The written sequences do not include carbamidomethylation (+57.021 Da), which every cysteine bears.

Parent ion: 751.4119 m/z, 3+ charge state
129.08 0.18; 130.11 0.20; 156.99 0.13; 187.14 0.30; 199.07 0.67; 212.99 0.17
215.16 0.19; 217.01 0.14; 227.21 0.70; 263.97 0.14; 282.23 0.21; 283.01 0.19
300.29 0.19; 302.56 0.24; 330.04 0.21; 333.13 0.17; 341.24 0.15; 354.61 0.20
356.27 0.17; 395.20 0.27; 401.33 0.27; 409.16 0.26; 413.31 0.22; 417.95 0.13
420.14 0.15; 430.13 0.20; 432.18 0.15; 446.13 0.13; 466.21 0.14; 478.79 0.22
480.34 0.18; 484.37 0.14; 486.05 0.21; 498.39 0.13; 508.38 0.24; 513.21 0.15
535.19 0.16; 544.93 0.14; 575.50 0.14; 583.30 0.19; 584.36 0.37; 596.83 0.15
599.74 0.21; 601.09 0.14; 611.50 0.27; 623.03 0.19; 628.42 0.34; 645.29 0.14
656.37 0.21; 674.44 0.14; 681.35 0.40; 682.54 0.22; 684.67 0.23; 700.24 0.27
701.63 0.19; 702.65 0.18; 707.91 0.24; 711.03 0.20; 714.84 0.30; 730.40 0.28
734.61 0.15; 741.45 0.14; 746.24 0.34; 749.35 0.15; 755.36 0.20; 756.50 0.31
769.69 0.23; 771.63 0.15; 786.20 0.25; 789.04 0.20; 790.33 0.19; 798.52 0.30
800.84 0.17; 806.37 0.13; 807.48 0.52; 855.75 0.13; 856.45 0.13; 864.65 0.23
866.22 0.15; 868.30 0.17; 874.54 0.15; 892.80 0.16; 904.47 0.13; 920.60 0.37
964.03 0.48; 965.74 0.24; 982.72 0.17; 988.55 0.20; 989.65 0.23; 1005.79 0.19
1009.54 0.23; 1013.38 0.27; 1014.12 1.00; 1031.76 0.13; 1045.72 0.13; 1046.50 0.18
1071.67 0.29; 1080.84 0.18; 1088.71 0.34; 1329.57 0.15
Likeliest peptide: LLVSLIGQGYHGTTMPPAIQR
Assignment confidence: 90%
PTMs: none
Precursor error: -0.4 ppm
Cleavages seen: 8 of 20
Taxon: Methylorubrum extorquens
Peak annotations:
584.36,y5
681.35,y6
1071.67,y10
714.84,y13++
807.48,y15++
920.60,y17++
964.03,y18++
227.21,b2
413.31,b4
798.52,y15-H2O++
395.20,b4-H2O
199.07,a2
682.54,y6 isotope

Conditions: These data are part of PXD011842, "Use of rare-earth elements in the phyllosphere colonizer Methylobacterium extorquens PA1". The specimen is from Methylorubrum extorquens PA1. The sample: strain: PA1; material: bacterial cells. Enzymatic digestion was performed using trypsin. Spectra were acquired by HCD fragmentation; the instrument was Orbitrap Fusion. Low-resolution MS/MS; allow 0.5 m/z on fragment masses.